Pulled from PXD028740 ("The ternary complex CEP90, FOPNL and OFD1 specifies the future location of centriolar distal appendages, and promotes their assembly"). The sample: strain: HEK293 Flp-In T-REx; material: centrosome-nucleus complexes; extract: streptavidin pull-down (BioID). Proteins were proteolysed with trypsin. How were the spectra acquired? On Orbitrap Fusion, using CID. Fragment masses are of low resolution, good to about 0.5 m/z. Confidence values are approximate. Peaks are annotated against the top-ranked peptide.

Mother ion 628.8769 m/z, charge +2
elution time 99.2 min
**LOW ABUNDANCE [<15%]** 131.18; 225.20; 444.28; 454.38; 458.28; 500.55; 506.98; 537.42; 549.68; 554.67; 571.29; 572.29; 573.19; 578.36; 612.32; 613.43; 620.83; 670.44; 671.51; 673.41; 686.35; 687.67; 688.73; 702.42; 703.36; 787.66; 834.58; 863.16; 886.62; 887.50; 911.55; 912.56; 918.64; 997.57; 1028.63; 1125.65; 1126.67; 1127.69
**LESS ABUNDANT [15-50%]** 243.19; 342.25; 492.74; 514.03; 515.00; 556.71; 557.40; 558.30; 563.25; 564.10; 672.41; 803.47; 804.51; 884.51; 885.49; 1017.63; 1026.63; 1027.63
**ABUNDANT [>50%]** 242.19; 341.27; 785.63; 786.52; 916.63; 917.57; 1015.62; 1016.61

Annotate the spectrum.
702.42 [y6], 803.47 [y7], 916.63 [y8], 1015.62 [y9], 242.19 [b2], 341.27 [b3], 454.38 [b4], 670.44 [b6], 911.55 [b8], 1026.63 [b9], 514.03 [b9 2+], 1125.65 [b10], 997.57 [y9-H2O], 1126.67 [y10-NH3], 225.20 [b2-NH3], 537.42 [b5-H2O]

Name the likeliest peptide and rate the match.
IQVLTDKIDVL (firm, 99%)

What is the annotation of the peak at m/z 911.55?
The ion observed at m/z 911.55 is b8. It represents the first 8 residues (IQVLTDKI), charge 1+.